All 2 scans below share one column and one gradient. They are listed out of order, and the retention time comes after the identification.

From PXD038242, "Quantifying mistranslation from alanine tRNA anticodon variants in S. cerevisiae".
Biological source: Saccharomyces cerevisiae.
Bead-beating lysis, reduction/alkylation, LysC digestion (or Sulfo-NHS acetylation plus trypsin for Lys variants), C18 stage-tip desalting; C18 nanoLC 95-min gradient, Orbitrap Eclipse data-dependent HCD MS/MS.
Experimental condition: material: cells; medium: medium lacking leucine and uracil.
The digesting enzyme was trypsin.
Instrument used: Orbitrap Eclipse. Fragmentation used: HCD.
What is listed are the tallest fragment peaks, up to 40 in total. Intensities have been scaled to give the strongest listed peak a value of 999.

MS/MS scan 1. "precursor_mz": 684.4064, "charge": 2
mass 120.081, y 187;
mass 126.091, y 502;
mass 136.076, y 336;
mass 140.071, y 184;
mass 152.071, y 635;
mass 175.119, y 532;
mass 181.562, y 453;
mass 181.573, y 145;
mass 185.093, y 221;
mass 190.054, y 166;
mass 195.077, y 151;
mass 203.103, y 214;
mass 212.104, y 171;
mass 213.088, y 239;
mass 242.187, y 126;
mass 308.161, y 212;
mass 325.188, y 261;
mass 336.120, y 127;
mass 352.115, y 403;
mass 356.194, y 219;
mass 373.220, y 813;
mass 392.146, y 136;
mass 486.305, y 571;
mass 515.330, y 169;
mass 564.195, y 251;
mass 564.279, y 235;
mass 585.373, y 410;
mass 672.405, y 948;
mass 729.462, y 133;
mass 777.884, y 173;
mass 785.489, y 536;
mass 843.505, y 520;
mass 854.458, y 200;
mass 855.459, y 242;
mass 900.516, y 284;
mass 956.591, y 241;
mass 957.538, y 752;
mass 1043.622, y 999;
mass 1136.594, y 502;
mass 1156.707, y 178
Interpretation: NPISLNTLK(ac)K(ac)R
Probability correct: 0.90
Peak assignments: [(1043.622, "y8"), (175.119, "y1"), (843.505, "y6"), (126.091, "imm K(ac)-17"), (325.188, "b3"), (956.591, "y7"), (308.161, "b3-17"), (1156.707, "y9"), (212.104, "b2"), (515.330, "y3"), (195.077, "b2-17"), (729.462, "y5")]
RT: 54.0 min

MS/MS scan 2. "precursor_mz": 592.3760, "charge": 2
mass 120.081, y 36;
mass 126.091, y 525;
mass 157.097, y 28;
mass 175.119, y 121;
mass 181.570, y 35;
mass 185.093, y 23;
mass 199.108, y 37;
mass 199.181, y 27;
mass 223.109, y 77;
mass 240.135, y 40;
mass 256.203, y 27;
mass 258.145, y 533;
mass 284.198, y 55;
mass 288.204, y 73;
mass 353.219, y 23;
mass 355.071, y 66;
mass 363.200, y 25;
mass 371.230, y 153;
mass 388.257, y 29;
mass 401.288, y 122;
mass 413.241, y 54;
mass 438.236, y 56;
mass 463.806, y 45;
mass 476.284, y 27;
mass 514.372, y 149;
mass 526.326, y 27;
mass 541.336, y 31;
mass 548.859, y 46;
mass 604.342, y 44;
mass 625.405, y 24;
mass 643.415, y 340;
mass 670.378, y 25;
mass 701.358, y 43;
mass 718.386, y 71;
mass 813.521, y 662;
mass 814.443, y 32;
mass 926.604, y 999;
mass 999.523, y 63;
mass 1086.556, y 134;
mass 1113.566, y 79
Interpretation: SK(ac)LK(ac)EILLR
Probability correct: 0.90
Peak assignments: [(926.604, "y7"), (813.521, "y6"), (258.145, "b2"), (126.091, "imm K(ac)-17"), (643.415, "y5"), (371.230, "b3"), (514.372, "y4"), (401.288, "y3"), (175.119, "y1"), (288.204, "y2"), (284.198, "int(K(ac)L)"), (413.241, "int(LK(ac)E)"), (548.859, "y8^2"), (463.806, "y7^2"), (240.135, "b2-18"), (541.336, "b4"), (256.203, "int(K(ac)L-28)"), (526.326, "int(LK(ac)EI)"), (670.378, "b5"), (625.405, "y5-18"), (353.219, "b3-18")]
RT: 69.0 min